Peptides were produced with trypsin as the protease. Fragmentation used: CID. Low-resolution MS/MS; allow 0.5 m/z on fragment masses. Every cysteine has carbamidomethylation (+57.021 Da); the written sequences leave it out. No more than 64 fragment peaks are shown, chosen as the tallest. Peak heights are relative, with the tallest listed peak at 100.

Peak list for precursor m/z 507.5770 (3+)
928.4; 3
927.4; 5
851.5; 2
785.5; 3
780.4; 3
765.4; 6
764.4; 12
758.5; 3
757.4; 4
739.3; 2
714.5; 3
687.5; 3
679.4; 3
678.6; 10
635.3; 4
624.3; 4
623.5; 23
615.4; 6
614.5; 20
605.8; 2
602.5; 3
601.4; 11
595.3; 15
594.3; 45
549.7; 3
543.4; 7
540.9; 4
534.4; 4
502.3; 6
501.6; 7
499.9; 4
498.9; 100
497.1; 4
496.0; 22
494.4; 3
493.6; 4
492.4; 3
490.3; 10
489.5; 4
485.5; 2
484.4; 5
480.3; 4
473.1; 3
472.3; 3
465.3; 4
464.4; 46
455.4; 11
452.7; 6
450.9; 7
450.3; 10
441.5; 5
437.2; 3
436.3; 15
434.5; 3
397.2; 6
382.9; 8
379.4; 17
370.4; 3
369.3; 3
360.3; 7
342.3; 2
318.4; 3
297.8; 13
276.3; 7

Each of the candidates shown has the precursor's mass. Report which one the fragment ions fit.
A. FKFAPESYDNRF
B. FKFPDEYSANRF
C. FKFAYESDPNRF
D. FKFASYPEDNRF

Answer: B
Looking at matched b and y ions, we get 12 for A, 18 for B, 9 for C and 9 for D.

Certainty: 0.99
Fragment matches:
- 276.3: b(2)
- 297.8: y(5)^2
- 379.4: y(6)^2
- 382.9: b(6)^2
- 436.3: y(3)
- 437.2: y(3) M+1
- 455.4: b(7)-18^2
- 464.4: b(7)^2
- 490.3: y(4)-17
- 498.9: b(8)-18^2
- 594.3: y(5)
- 595.3: y(5) M+1
- 614.5: y(10)-18^2
- 623.5: y(10)^2
- 635.3: b(5)
- 678.6: b(11)^2 or y(11)-18^2
- 687.5: y(11)^2
- 757.4: y(6)
- 758.5: y(6) M+1
- 764.4: b(6)
- 765.4: b(6) M+1
- 927.4: b(7)
- 928.4: b(7) M+1